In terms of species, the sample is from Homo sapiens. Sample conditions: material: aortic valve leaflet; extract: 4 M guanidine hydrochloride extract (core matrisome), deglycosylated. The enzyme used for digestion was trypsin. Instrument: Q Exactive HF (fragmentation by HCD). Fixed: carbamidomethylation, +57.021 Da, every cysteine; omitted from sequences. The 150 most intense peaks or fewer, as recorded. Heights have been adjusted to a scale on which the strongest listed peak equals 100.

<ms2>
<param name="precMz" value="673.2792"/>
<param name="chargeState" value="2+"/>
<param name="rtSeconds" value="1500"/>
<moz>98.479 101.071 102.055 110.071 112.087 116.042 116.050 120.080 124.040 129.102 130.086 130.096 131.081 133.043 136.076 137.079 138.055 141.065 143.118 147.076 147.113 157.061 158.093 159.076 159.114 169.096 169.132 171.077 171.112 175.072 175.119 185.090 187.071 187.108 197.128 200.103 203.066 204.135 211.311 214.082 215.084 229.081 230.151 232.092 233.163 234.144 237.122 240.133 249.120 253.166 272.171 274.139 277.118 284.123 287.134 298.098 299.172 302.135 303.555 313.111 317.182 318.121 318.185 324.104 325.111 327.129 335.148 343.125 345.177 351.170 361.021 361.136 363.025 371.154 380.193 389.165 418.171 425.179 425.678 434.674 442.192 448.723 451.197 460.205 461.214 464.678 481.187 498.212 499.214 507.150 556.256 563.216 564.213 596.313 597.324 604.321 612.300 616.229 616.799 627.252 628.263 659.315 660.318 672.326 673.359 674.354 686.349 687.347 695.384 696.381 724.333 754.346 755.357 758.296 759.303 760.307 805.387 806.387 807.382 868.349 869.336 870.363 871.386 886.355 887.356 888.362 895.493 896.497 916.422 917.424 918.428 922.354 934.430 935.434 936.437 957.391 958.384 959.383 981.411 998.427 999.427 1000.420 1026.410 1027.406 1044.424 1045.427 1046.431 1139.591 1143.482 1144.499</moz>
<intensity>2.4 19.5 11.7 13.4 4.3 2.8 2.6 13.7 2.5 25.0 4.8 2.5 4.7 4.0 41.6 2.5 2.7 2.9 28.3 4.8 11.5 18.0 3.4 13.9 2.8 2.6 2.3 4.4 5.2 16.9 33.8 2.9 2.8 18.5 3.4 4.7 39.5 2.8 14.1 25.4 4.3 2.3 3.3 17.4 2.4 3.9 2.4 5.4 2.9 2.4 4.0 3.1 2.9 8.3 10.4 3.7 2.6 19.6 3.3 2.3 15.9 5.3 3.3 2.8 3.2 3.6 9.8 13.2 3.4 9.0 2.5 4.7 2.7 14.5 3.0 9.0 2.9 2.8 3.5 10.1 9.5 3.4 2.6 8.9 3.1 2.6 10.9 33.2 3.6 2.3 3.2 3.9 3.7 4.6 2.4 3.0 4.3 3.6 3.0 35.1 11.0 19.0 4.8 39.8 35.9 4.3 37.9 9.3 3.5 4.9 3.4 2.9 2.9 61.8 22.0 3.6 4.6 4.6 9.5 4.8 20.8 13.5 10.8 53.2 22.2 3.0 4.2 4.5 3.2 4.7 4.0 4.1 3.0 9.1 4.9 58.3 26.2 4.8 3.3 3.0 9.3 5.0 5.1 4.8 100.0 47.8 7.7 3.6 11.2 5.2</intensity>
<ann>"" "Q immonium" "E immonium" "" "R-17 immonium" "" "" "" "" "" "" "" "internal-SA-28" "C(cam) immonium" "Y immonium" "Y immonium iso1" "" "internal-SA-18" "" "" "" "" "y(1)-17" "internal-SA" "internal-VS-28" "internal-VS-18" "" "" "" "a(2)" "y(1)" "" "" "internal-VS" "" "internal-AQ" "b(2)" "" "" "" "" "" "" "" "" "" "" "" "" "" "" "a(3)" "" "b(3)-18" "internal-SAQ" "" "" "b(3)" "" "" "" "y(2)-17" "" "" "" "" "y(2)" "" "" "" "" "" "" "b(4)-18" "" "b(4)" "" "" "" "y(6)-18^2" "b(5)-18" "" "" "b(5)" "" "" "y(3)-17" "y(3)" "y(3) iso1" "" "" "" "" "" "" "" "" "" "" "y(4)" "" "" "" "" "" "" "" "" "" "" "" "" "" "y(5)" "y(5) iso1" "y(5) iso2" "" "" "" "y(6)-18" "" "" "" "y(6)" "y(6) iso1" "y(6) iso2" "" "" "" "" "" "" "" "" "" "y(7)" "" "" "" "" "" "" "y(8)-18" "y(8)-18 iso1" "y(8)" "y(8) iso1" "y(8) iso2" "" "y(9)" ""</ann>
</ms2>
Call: SDVSAQMEYCR
Reliability: 99%
Precursor error: +0.0 ppm | Cleavages seen: 9 of 10 | Protein's organism: Homo sapiens | Neutral mass: 1344.544 Da | Order taken from the database: S1-D2